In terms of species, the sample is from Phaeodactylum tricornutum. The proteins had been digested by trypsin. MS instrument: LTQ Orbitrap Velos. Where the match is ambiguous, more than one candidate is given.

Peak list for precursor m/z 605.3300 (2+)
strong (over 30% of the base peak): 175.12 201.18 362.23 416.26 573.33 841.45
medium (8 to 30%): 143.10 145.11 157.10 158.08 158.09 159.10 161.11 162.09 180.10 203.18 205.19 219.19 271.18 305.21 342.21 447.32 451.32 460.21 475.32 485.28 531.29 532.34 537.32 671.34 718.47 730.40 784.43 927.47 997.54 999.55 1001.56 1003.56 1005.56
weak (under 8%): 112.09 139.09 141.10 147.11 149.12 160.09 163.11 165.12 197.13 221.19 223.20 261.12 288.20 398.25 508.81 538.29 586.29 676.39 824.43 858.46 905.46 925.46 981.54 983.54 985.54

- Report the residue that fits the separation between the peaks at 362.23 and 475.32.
  Here the gap is 113.09, a match for leucine or isoleucine (L/I) with its residue mass of 113.08.

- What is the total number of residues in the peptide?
  8 amino acid residues.

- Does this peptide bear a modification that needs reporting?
  Yes, list an iTRAQ 8-plex tag on the N-terminus and oxidation on M4.

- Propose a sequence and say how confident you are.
  (+304.21)-GLGM(+15.99)DQLR, very high, 99%

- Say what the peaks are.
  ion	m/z
immonium R-NH3	112.09
y(1)-NH3	158.09
y(1)	175.12
y(2)-NH3	271.18
y(2)	288.20
tag ion	305.21
b(1)	362.23
y(3)-H2O	398.25
y(3)	416.26
a(2)	447.32
b(2)	475.32
y(4)	531.29
b(3)	532.34
parent-CH4SO++	573.33
y(6)-CH4SO	671.34
b(5)-CH4SO	730.40
y(7)-CH4SO	784.43
b(6)-CH4SO	858.46